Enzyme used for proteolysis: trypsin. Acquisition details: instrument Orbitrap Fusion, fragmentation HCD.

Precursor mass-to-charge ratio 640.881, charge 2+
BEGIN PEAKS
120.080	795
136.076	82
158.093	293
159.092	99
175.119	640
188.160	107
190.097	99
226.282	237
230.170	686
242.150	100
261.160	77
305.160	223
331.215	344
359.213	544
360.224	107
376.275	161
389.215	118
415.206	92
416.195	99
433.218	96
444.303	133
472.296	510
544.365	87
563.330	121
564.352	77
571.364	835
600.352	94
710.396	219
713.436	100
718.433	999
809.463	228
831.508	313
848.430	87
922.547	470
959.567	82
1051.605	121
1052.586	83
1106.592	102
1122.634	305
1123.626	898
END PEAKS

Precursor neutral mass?
In daltons, 1279.747, from (m/z − 1.00728) × 2.

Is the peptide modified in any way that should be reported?
Yes, specifically a TMT 6/10/11-plex tag on the N-terminus.

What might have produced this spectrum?
(+229.16)-ELVFLQFR, probability 0.99

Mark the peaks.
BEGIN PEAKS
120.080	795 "immonium F"
136.076	82 "?"
158.093	293 "y1-NH3+"
159.092	99 "?"
175.119	640 "y1+"
188.160	107 "?"
190.097	99 "?"
226.282	237 "?"
230.170	686 "intact tag"
242.150	100 "int(LQ)"
261.160	77 "int(FL)"
305.160	223 "y2-NH3+"
331.215	344 "a1+"
359.213	544 "b1+"
360.224	107 "?"
376.275	161 "?"
389.215	118 "int(FLQ)"
415.206	92 "?"
416.195	99 "?"
433.218	96 "y3-NH3+"
444.303	133 "a2+"
472.296	510 "b2+"
544.365	87 "?"
563.330	121 "y4+"
564.352	77 "?"
571.364	835 "b3+"
600.352	94 "?"
710.396	219 "y5+"
713.436	100 "?"
718.433	999 "b4+"
809.463	228 "y6+"
831.508	313 "b5+"
848.430	87 "?"
922.547	470 "y7+"
959.567	82 "b6+"
1051.605	121 "?"
1052.586	83 "?"
1106.592	102 "?"
1122.634	305 "?"
1123.626	898 "?"
END PEAKS

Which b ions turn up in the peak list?
b1, b2, b3, b4, b5 and b6.

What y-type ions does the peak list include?
y1, y4, y5, y6 and y7.